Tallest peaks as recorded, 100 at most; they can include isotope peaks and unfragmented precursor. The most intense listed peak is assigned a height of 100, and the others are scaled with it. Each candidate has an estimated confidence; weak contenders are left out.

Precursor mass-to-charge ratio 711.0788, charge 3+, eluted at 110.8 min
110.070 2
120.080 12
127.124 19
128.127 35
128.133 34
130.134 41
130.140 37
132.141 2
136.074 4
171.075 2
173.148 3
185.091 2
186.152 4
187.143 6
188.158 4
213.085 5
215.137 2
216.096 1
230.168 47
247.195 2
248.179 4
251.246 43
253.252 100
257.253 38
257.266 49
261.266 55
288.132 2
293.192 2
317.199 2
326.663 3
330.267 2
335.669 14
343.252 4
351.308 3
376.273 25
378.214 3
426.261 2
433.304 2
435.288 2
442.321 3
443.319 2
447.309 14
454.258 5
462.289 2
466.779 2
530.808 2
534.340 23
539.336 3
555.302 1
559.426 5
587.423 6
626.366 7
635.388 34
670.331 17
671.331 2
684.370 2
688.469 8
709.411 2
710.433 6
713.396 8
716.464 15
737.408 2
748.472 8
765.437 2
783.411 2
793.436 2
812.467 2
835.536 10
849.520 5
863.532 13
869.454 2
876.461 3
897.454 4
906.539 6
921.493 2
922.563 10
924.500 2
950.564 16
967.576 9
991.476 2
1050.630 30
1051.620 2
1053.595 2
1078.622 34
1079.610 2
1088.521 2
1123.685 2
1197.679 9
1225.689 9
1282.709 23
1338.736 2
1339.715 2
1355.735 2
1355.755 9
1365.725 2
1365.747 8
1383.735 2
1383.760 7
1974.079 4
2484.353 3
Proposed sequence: [+229.1629]-K[+229.1629]EFSQFGTITSAK[+229.1629], very high, 99%
Mods: a TMT 6/10/11-plex tag on the N-terminus, a TMT 6/10/11-plex tag on K1 and a TMT 6/10/11-plex tag on K13
Theoretical neutral mass: 2130.2293 Da
Mass error: -6.9 ppm
Share of listed intensity explained: 52%
Bonds covered: 12 of 12
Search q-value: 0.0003
Neutral mass: 2130.215 Da
Marked peaks: y(1)+ 376.27; y(2)+ 447.31; y(3)+ 534.34; y(4)+ 635.39; y(5)+ 748.47; y(6)+ 849.52; y(7)+ 906.54; b(1)+ 587.42; b(2)+ 716.46; b(3)+ 863.53; b(4)+ 950.56; b(5)+ 1078.62; b(6)+ 1225.69; b(7)+ 1282.71; b(8)+ 1383.76; b(4)-H2O++ 466.78; b(5)-H2O++ 530.81; b(8)-H2O+ 1365.75; a(1)+ 559.43; a(2)+ 688.47; a(3)+ 835.54; a(4)+ 922.56; a(5)+ 1050.63; a(8)+ 1355.76; Imm-F 120.08; cleaved tag 230.17; reporter 127.12; reporter 128.13; reporter 128.13; reporter 130.13; reporter 130.14

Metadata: Sample organism: Mytilus galloprovincialis. Sample details: material: oocytes; multiplexed conditions: seawater control, DMSO 1.5 M, ethylene glycol 1.5 M, each cryoprotectant with flash freezing or monitored slow freezing; fraction: 7. The proteins underwent trypsin digestion. For these measurements the instrument was LTQ Orbitrap Elite.